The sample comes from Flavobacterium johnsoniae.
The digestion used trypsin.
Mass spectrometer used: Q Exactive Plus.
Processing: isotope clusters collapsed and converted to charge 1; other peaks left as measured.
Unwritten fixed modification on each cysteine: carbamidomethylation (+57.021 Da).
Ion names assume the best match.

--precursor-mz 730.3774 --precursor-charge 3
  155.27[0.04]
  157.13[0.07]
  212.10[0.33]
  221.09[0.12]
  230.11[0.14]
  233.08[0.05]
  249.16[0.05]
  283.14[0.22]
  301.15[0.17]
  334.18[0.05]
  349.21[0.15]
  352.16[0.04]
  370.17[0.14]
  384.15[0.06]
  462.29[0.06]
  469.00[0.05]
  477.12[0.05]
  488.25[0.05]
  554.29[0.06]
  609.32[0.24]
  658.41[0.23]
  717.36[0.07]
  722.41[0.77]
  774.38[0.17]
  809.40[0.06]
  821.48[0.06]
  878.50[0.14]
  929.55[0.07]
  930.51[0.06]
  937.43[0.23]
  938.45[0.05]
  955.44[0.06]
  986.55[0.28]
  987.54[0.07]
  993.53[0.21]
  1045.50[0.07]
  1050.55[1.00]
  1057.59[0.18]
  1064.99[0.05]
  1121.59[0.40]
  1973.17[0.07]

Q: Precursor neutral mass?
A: 2188.110 Da, obtained as 3 × (m/z − 1.00728).

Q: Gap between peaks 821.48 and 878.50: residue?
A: Observed 57.02, residue mass 57.02, matched to glycine (G).

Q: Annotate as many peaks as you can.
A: 1050.55 = y10 | 722.41 = y6 | 1121.59 = y11 | 212.10 = b3-18 | 986.55 = y10-64 | 609.32 = y5 | 658.41 = y6-64 | 937.43 = b10-18 | 283.14 = b4-18 | 993.53 = y9 | 1057.59 = y11-64 | 301.15 = b4 | 774.38 = b9-18 | 349.21 = y3 | 370.17 = b5-18 | 878.50 = y8 | 230.11 = b3 | 221.09 = internal YG | 717.36 = b8-18 | 384.15 = internal YGY | 554.29 = b7-18 | 821.48 = y7 | 955.44 = b10 | 462.29 = y4 | 334.18 = internal LYG

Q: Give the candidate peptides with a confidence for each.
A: GATASALYGYLAGN[+0.9840]GVLM[+15.9949]ITTK
Reliability: near certain, 99%

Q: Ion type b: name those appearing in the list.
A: b3, b4 and b10.

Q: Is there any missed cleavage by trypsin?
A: Missed sites: 0.